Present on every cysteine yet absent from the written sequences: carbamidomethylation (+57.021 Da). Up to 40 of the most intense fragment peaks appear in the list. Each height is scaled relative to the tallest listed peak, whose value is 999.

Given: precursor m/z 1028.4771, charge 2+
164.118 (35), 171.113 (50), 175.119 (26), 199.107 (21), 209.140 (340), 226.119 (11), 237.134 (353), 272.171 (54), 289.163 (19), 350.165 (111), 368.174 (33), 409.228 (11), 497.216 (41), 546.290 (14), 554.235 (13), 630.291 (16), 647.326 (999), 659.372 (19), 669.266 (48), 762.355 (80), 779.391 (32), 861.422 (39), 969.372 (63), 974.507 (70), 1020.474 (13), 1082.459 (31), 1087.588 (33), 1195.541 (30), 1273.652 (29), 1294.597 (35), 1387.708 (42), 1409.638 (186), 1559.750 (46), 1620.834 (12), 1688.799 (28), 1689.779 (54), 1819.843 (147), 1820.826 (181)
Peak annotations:
ion	m/z
y1	175.119
a2	209.140
b2	237.134
y3	289.163
b3-H2O	350.165
b3	368.174
b4	497.216
b5	554.235
y6	647.326
b6	669.266
y7	762.355
y8	861.422
b9	969.372
y9	974.507
b10	1082.459
y10	1087.588
b11	1195.541
y12	1273.652
b12	1294.597
y13	1387.708
b13	1409.638
y15	1559.750
y16	1688.799
y17	1819.843
Likeliest peptide: HVMEGDNGEIIVDPFNGGR - secure
Mods: none | Chemical formula: C87H134N26O30S | Explained intensity: 84% | Bond coverage: 13 of 18 | From protein: Protein SirB1 N-terminal domain-containing protein (NVIE_002410, A0A060HMN0)

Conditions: Sample from Nitrososphaera viennensis EN76. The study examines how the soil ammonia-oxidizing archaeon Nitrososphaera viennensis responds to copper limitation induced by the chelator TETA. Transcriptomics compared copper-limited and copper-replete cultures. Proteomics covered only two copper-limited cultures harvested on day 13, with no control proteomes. Sample details: strain: EN76; material: cells; treatment: copper limitation (TETA chelator); time: 13 days; extract: TRIzol protein extract. Proteolytic enzyme: trypsin. Which instrument? Q Exactive Plus. Peaks come from MaxQuant's processed lists, in which most multiply charged fragments are given as 1+.